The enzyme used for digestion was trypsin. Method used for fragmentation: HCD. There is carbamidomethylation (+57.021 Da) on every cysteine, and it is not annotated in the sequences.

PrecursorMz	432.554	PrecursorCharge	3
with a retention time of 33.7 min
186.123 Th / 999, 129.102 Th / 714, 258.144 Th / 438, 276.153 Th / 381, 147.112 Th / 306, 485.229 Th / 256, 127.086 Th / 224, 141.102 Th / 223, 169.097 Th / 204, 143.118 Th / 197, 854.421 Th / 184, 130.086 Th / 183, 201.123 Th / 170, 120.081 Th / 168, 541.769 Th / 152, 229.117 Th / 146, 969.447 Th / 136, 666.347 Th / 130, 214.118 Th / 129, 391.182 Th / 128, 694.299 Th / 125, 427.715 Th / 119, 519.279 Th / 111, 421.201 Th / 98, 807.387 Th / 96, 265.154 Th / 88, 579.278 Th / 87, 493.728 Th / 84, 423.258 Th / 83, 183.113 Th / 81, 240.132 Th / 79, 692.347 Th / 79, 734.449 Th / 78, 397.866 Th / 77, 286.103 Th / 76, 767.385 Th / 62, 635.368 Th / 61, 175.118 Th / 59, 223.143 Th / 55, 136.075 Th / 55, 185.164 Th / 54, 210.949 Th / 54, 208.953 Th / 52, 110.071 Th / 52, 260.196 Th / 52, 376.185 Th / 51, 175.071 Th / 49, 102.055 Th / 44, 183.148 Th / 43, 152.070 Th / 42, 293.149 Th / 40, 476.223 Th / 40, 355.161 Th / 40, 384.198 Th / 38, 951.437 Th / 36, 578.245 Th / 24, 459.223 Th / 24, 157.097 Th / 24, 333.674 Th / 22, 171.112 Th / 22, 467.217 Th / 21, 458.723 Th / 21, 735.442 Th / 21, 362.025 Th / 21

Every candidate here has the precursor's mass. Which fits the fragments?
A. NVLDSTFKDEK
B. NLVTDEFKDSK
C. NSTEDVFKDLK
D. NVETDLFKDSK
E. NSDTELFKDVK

NVLDSTFKDEK, choice A. Counting the matched b and y ions gives 14 for A, 3 for B, 2 for C, 3 for D and 1 for E.

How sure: confident
Ion assignments:
102.06 Imm-E
120.08 Imm-F
129.10 y1-H2O
130.09 y1-NH3
147.11 y1
186.12 a2
201.12 int. LD-CO
214.12 b2
229.12 int. LD
258.14 y2-H2O
276.15 y2
333.67 y5++
384.20 y6++
391.18 y3
427.72 y7++
476.22 y8-H2O++
485.23 y8++
519.28 y4
541.77 y9++
666.35 y5
767.39 y6
854.42 y7
951.44 y8-H2O
969.45 y8